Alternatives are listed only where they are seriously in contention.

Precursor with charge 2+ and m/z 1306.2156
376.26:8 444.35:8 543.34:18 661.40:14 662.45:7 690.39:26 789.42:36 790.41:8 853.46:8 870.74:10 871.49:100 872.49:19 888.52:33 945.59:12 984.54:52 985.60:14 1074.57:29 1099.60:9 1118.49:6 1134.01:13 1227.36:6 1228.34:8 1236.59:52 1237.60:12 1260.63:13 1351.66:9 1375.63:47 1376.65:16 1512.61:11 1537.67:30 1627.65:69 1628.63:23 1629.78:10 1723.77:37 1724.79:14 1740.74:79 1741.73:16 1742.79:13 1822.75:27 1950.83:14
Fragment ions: y1+ 376.26 | b2+ 444.35 | b3+ 543.34 | y4+ 661.40 | b4+ 690.39 | b5+ 789.42 | b5+ 13C 790.41 | y6-H2O+ or y14-H2O++ 853.46 | y6+ 871.49 | y6+ 13C 872.49 | b6+ 888.52 | b7+ 945.59 | y7+ 984.54 | y7+ 13C 985.60 | b8+ 1074.57 | y8+ 1099.60 | b19++ 1118.49 | y19++ 1134.01 | y9+ 1236.59 | y9+ 13C 1237.60 | b10+ 1260.63 | y10+ 1351.66 | b11+ 1375.63 | b11+ 13C 1376.65 | b12+ 1512.61 | y12+ 1537.67 | b13+ 1627.65 | b13+ 13C 1628.63 | y14+ 1723.77 | y14+ 13C 1724.79 | b14+ 1740.74 | b14+ 13C 1741.73 | y15+ 1822.75 | b16+ 1950.83
Rank 1: (tmt)-DVVFVVGEGEDHDIPIGIDK(tmt)
Estimated confidence: 99%
Runners-up: nothing close
Elemental formula: C112[13C]8H189N25[15N]2O37
Share of listed intensity explained: 94%
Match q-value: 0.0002
Protein: Peptidyl-prolyl cis-trans isomerase FKBP5 (Fkbp5, Q64378)
Residues: 185-204
Species: Mus musculus
Order not shown by the fragments: G9-E10, P15-I16, G17-D19

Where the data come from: organism=Mus musculus. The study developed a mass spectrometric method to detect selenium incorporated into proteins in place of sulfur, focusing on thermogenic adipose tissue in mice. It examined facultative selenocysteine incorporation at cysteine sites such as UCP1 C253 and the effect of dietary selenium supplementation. The proteins had been digested by trypsin. Fragment spectra were generated by CID and measured on LTQ Orbitrap Velos. Fragment m/z values are accurate only to about 0.5.